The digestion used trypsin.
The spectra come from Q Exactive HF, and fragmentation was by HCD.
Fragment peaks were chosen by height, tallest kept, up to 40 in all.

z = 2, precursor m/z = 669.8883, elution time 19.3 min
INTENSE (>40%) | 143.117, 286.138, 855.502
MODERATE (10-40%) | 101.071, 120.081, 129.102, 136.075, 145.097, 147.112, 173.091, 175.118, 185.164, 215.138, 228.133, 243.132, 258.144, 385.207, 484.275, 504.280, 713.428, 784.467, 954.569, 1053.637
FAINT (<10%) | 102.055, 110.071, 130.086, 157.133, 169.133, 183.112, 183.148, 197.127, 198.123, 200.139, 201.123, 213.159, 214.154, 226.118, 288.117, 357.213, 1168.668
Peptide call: (cam)-LDVVAAPSILQR
Probability: 85%
Close rivals: none found
Modifications: carbamidomethylation on the N-terminus; Chemical formula: C59H103N17O18; Calculated mass: 1337.7667 Da; Error: -3.5 ppm; Matched intensity: 60%; Bond coverage: 7 of 11; Order not shown by the fragments: P7-Q11
Peak identities: imm. Q (101.071), a1 (143.117), y1 (175.118), internal SI-H2O (183.112), internal SI (201.123), a2 (258.144), b2 (286.138), y6++ (357.213), b3 (385.207), b4 (484.275), y6 (713.428), y7 (784.467), y8 (855.502), y9 (954.569), y10 (1053.637), y11 (1168.668)